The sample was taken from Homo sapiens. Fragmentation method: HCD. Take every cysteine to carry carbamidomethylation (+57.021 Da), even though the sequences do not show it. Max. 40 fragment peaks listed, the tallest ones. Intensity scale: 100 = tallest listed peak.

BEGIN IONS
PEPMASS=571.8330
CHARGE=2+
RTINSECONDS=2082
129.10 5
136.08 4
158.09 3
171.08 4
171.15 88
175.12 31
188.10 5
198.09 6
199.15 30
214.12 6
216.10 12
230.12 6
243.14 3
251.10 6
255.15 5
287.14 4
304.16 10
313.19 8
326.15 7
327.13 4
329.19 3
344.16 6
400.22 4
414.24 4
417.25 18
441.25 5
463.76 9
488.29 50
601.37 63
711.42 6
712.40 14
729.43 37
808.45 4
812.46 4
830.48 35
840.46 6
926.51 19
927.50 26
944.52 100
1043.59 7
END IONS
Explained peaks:
- 175.12: y1
- 304.16: y2
- 417.25: y3
- 488.29: y4
- 601.37: y5
- 729.43: y6
- 830.48: y7
- 944.52: y8
- 1043.59: y9
- 199.15: b2
- 313.19: b3
- 414.24: b4
- 158.09: y1-17
- 287.14: y2-17
- 400.22: y3-17
- 711.42: y6-18
- 712.40: y6-17
- 812.46: y7-18
- 926.51: y8-18
- 927.50: y8-17
- 463.76: y8-18^2
- 171.15: a2
- 188.10: int(NT-28)
- 198.09: int(NT-18)
- 214.12: int(VN)
- 216.10: int(NT)
- 230.12: int(TQ)
- 243.14: int(LE)
- 326.15: int(NTQ-18)
- 344.16: int(NTQ)
Candidate peptides:
1. VVNTQLALER - very strong
Calculated mass: 1141.6455 Da | Error: +5.2 ppm | Intensity explained: 93% | Bonds covered: 9 of 9 | Taxon: Homo sapiens | Residues the ladder does not order: none